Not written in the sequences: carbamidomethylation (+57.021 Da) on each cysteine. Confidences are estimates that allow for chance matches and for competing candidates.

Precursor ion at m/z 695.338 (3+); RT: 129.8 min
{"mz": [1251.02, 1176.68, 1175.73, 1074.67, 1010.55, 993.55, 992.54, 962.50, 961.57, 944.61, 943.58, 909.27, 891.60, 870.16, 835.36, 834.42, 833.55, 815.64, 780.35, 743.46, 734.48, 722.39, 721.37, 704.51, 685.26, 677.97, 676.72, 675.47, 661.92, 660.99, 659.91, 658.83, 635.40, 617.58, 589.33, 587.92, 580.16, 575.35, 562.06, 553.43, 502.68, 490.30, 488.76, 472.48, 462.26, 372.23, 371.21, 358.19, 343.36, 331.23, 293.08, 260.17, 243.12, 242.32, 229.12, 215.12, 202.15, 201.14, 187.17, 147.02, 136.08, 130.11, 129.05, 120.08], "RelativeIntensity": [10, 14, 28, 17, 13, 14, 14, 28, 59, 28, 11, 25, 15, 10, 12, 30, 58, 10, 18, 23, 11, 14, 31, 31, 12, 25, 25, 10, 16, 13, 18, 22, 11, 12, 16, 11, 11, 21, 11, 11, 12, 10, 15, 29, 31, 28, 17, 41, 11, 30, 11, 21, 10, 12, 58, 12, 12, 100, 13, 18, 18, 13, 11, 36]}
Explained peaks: {"y1": 147.02, "y2": 260.17, "y3": 331.23, "y4": 462.26, "y5": 575.35, "y6": 704.51, "y7": 833.55, "y8": 961.57, "y9": 1074.67, "y10": 1175.73, "y12 2+": 734.48, "b2": 229.12, "b3": 358.19, "b6": 780.35, "b7": 909.27, "b8": 1010.55, "y1-NH3": 130.11, "b9-H2O 2+": 553.43, "a2": 201.14, "immonium Y": 136.08, "y7 iso1": 834.42, "y8 iso1": 962.50, "y10 iso1": 1176.68}
Proposed peptide: DLEMQYETLQEELMALK
Assignment confidence: confident, 99%
Mods: none; Calculated mass: 2082.9853 Da; Share of listed intensity explained: 52%; Cleavages seen: 14 of 16; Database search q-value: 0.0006; Species: Homo sapiens; Measured neutral mass: 2082.992 Da; Termini: one end was not made by the enzyme; Stretches of unproven order: D1-L2, M4-Q5

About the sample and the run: Taxon: Homo sapiens. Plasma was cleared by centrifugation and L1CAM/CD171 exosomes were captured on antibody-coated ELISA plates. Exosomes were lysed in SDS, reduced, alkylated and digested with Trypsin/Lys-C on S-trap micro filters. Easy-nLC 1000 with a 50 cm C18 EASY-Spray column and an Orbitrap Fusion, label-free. Recorded for this sample: material: neuron-derived exosomes from blood plasma; clinical group: Parkinson disease; extract: L1CAM immunocapture, S-trap tryptic digest. Cleaved with trypsin. The fragmentation method was HCD, and the measurements were made on Orbitrap Fusion. Fragments were measured at unit resolution, so match them within 0.5 m/z.